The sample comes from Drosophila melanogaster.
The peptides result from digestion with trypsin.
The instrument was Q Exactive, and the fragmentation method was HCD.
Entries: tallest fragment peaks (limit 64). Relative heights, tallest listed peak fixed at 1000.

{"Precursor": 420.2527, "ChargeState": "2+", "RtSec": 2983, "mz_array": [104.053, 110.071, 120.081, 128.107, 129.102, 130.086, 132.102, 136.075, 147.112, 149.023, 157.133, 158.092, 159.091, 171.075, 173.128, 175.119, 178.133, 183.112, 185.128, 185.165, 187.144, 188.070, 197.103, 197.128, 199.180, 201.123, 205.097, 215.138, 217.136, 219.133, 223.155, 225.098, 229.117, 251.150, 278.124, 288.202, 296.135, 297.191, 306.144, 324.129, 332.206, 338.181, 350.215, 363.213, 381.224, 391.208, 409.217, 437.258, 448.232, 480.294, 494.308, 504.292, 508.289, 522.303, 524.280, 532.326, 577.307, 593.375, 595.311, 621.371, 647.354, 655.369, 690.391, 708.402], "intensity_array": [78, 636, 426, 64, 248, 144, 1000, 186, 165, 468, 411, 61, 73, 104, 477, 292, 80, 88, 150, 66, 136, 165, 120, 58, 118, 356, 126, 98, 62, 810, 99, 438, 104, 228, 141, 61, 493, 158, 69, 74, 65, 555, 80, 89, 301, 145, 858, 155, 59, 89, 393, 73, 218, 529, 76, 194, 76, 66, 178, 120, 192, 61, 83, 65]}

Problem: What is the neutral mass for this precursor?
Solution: First m/z − 1.00728, then × 2: 838.491 Da.

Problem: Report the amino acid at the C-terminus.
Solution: Leucine or isoleucine, L/I.

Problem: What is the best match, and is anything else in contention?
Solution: LASHLVSL (95%)

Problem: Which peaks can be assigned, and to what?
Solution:
imm H	110.071
y1	132.102
a2	157.133
b2	185.128
y2-H2O	201.123
y2	219.133
int. ASH-H2O	278.124
int. ASH	296.135
int. SHL	338.181
int. HLV	350.215
a4	381.224
b4-H2O	391.208
b4	409.217
a5	494.308
b5-H2O	504.292
b5	522.303
a6	593.375
b6	621.371
y6	655.369
b7-H2O	690.391
b7	708.402

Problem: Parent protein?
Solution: DNA replication licensing factor MCM4 (dpa, Q26454), residues 664 to 671.